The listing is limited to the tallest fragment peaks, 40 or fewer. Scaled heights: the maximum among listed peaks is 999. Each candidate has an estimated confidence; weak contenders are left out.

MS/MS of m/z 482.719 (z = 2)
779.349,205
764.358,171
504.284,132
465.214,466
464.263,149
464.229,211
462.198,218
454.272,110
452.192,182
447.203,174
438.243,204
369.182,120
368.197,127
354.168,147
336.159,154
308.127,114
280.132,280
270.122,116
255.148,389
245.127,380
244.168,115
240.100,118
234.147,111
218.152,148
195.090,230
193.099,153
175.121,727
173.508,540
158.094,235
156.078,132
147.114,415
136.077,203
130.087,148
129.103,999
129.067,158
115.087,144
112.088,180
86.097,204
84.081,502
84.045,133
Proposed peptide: GQSEETADK
Confidence in the match: 0.90
Molecular formula: C37H61N11O19
Monoisotopic mass: 963.4145 Da
Intensity explained: 31%
Neutral mass: 963.423 Da
Residues the ladder does not order: G1-Q2, S3-D8
Fragment matches:
  147.114 y1
  779.349 y7
  129.103 y1-H2O
  130.087 y1-NH3
  158.094 a2
  245.127 a3
  84.045 E-H2O immonium
  84.081 K-NH3 immonium

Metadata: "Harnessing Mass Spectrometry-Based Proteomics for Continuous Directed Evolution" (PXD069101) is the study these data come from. Sampled organism(s): Saccharomyces cerevisiae. Yeast OrthoRep populations carrying the Arabidopsis methionine synthases AtMS1 or AtMS2 were continuously evolved under rising selenomethionine in methionine-free medium. Label-free untargeted proteomics compared evolved with unevolved (starter) populations of each enzyme to assess target enzyme abundance and host methionine metabolic adaptation. Recorded for this sample: method: nano C18 LC, Orbitrap Fusion DDA, label-free. Enzyme: trypsin. Peptides were fragmented with HCD.